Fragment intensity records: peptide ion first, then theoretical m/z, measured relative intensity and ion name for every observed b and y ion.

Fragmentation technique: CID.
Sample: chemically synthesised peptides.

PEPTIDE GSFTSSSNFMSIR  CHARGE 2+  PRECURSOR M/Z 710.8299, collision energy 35
'288.203' '8' "y2"
'292.129' '2' "b3"
'375.235' '43' "y3"
'384.197' '1' "y6²⁺"
'393.177' '18' "b4"
'471.229' '1' "y8²⁺"
'480.209' '11' "b5"
'506.276' '32' "y4"
'514.745' '2' "y9²⁺"
'565.269' '27' "y10²⁺"
'567.241' '7' "b6"
'638.803' '38' "y11²⁺"
'653.344' '23' "y5"
'654.273' '10' "b7"
'682.319' '9' "y12²⁺"
'767.387' '27' "y6"
'768.316' '11' "b8"
'854.419' '56' "y7"
'915.384' '10' "b9"
'941.451' '100' "y8"
'1028.483' '78' "y9"
'1046.425' '16' "b10"
'1129.531' '25' "y10"
'1133.457' '5' "b11"
'1246.541' '24' "b12"
'1276.599' '1' "y11"

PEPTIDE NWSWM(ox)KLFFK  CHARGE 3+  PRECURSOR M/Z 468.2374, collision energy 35
'147.113' '1' "y1"
'221.128' '1' "y3²⁺"
'277.670' '1' "y4²⁺"
'294.181' '2' "y2"
'301.130' '21' "b2"
'341.718' '2' "y5²⁺"
'388.162' '2' "b3"
'415.236' '3' "y6²⁺"
'425.189' '6' "b6²⁺"
'441.250' '23' "y3"
'481.731' '1' "b7²⁺"
'508.275' '10' "y7²⁺"
'551.791' '100' "y8²⁺"
'554.334' '2' "y4"
'555.266' '2' "b8²⁺"
'574.241' '1' "b4"
'628.800' '4' "b9²⁺"
'644.831' '27' "y9²⁺"
'682.429' '1' "y5"
'721.276' '1' "b5"
'829.464' '1' "y6"
'849.371' '1' "b6"
'962.455' '1' "b7"
'1109.524' '1' "b8"

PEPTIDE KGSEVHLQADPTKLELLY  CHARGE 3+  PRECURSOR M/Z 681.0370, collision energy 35
'251.137' '2' "b5²⁺"
'273.156' '1' "b3"
'295.165' '7' "y2"
'319.666' '1' "b6²⁺"
'376.208' '2' "b7²⁺"
'402.198' '2' "b4"
'408.249' '1' "y3"
'440.238' '10' "b8²⁺"
'440.263' '10' "y7²⁺"
'475.756' '9' "b9²⁺"
'488.789' '5' "y8²⁺"
'501.267' '3' "b5"
'533.270' '61' "b10²⁺"
'537.292' '1' "y4"
'546.303' '1' "y9²⁺"
'581.796' '7' "b11²⁺"
'581.821' '7' "y10²⁺"
'632.320' '7' "b12²⁺"
'638.326' '9' "b6"
'645.851' '1' "y11²⁺"
'650.376' '1' "y5"
'696.367' '3' "b13²⁺"
'702.393' '1' "y12²⁺"
'751.410' '9' "b7"
'752.910' '8' "b14²⁺"
'770.922' '1' "y13²⁺"
'778.471' '1' "y6"
'817.431' '14' "b15²⁺"
'820.456' '3' "y14²⁺"
'873.973' '63' "b16²⁺"
'879.468' '3' "b8"
'879.519' '3' "y7"
'884.978' '1' "y15²⁺"
'928.494' '1' "y16²⁺"
'930.515' '100' "b17²⁺"
'950.505' '2' "b9"
'957.004' '17' "y17²⁺"
'976.571' '19' "y8"
'1065.532' '11' "b10"
'1091.598' '4' "y9"
'1162.585' '5' "b11"
'1162.635' '5' "y10"
'1263.633' '1' "b12"
'1290.694' '1' "y11"
'1391.728' '1' "b13"
'1403.778' '1' "y12"